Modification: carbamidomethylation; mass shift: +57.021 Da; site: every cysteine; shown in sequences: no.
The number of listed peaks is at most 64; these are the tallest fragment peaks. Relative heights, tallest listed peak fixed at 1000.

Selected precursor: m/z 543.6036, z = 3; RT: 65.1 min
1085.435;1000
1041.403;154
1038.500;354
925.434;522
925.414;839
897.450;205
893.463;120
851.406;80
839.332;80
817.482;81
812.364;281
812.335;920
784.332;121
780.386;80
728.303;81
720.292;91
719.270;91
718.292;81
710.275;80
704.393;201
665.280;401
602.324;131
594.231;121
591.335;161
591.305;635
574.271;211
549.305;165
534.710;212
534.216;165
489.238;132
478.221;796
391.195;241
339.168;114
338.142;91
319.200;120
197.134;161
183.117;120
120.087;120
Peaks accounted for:
- 391.195: y3+
- 478.221: y4+
- 574.271: y5-NH3+
- 591.305: y5+
- 594.231: b5+
- 665.280: b6+
- 704.393: y6+
- 812.335: b7+
- 817.482: y7+
- 925.414: b8+
- 1038.500: b9+
Best candidate: [-17.0265]-QVMDHAFLLLSSER (99%)
Chemical formula: C72H113N19O22S
Calculated mass: 1627.8028 Da
Share of listed intensity explained: 50%
Bonds covered: 7 of 13
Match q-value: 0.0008

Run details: Organisms in this study: Pan troglodytes and Pongo pygmaeus. The study asks why a chimpanzee sperm cryopreservation protocol works poorly for Bornean orangutans, comparing the ejaculates of the two species with lipidomics and proteomics. This proteomic dataset profiles sperm cells and seminal plasma from each species. Each sample was separated by SDS-PAGE and cut into four gel slices, which were analysed separately. Sample details: material: seminal plasma. The enzyme used for digestion was trypsin. What were the spectra measured on? Orbitrap Fusion.